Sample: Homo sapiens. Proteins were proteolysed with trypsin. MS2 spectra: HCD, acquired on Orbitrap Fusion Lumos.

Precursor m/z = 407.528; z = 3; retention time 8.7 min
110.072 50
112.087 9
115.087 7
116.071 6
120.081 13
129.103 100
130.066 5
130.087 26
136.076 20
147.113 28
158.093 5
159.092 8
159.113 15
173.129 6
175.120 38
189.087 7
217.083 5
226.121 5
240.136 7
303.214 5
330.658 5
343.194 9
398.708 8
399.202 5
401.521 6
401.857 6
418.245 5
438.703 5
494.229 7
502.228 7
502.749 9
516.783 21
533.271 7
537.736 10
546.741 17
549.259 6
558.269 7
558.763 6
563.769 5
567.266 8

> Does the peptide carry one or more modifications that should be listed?
None to report.

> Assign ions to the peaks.
147.113 is y1 +K, 418.245 is y3 +RD, 533.271 is y4 +D, 502.749 is y7++ +REW, 567.266 is y8++ +E, 217.083 is b2 +SE, 502.228 is b4 +RE, 537.736 is b8++, 129.103 is y1-H2O, 130.087 is y1-NH3, 558.269 is y8-H2O++, 558.763 is y8-NH3++, 189.087 is a2, 401.521 is prec-H2O+++, 401.857 is prec-NH3+++, 112.087 is immonium R-NH3, 159.092 is immonium W

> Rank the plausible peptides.
SEREWDRDK - 0.99

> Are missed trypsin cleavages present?
2 altogether: after R3 and R7.